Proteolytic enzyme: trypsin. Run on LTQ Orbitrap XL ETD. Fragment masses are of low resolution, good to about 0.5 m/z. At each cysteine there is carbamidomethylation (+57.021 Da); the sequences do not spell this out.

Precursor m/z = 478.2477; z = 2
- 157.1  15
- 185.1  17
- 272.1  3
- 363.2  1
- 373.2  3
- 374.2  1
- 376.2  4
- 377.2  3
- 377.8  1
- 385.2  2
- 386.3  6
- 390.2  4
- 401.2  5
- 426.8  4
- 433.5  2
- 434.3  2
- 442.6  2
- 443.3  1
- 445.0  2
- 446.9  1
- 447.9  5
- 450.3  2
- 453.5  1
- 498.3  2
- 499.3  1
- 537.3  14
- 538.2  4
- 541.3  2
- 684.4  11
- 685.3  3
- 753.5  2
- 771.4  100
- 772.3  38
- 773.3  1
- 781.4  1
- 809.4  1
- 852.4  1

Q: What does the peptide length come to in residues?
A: Residue count: 8.

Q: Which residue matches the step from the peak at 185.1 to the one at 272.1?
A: gap=87.0; residue=serine (S); residue mass=87.0

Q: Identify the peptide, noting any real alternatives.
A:
1. AISFFNEK | 0.99

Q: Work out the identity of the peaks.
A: 157.1 = a2 | 185.1 = b2 | 272.1 = b3 | 373.2 = y3-NH3 | 386.3 = y6 2+ | 390.2 = y3 | 401.2 = b4-H2O | 537.3 = y4 | 538.2 = y4 isotope | 684.4 = y5 | 685.3 = y5 isotope | 771.4 = y6 | 772.3 = y6 isotope | 809.4 = b7

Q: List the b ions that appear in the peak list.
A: b2, b3 and b7.

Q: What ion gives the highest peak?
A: m/z 771.4 is due to y6, that is, the last 6 residues (SFFNEK), charge 1+.